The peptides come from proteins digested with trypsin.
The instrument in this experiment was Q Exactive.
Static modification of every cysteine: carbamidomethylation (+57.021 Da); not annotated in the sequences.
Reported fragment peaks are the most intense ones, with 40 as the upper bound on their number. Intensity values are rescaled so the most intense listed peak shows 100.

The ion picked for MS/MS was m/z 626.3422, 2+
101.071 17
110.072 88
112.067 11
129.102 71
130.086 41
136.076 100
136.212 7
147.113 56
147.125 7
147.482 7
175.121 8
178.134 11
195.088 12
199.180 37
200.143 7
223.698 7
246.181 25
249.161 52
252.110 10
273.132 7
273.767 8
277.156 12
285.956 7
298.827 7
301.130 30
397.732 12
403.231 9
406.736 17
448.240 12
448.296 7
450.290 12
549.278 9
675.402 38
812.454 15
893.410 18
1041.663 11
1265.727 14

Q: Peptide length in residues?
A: Number of residues: 11.

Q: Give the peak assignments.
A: y1 (147.11); y2 (246.18); y7 (675.40); y8 (812.45); y8++ (406.74); b2 (277.16); b8 (893.41); y1-H2O (129.10); y1-NH3 (130.09); y8-H2O++ (397.73); a2 (249.16); internal-YH-CO (273.13); internal-YH (301.13); imm H (110.07); imm Y (136.08)

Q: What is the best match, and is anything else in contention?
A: LYYHTSAGIVK
Probability: 0.99

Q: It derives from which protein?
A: Oligopeptide/dipeptide ABC transporter ATP-binding protein (TPE_2511, S6A1Y3, Treponema pedis), residues 15 to 25.

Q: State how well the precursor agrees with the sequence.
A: The calculated m/z equals 626.3402; accordingly, the error equals +3.1 ppm.

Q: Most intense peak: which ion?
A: The ion imm Y gives the peak at m/z 136.076; it corresponds to the immonium ion of tyrosine.